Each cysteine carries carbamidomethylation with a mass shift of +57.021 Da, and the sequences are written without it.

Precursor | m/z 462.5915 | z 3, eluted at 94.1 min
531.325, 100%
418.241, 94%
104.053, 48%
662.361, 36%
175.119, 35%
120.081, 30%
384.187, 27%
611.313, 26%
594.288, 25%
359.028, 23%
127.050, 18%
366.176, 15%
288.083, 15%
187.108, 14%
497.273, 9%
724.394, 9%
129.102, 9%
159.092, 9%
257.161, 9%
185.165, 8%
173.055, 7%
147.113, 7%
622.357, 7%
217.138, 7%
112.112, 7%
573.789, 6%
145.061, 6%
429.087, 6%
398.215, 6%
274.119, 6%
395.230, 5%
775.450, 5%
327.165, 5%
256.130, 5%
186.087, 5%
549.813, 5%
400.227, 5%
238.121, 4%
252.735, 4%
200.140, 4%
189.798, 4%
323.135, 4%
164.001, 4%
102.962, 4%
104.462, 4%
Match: PSAAGINLMIGSVR (99%)
Mods: none; Formula: C59H104N18O18S; Cleavages seen: 9 of 13; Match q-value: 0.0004; From protein: ATP-dependent RNA helicase A (Dhx9, O70133); Protein positions: 1142-1155; Species: Mus musculus; Precursor neutral mass: 1384.753 Da; Stretches of unproven order: P1-A3, G11-V13
What each peak is: Imm-M 104.053, GS-H2O internal 127.050, GS internal 145.061, y1 175.119, SV internal 187.108, b3-H2O 238.121, b3 256.130, y2-NH3 257.161, b4 327.165, b5-H2O 366.176, b5 384.187, y4-H2O 400.227, y4 418.241, b6 497.273, y5 531.325, b7-NH3 594.288, b7 611.313, y6 662.361, b8 724.394, y7 775.450

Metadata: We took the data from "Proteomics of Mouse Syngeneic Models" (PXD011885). The sample under study is from Mus musculus. Sample conditions: strain: 4T1; tumor type: breast cancer; extract: membrane-enriched fraction. Protease used: trypsin. Setup: Q Exactive, HCD.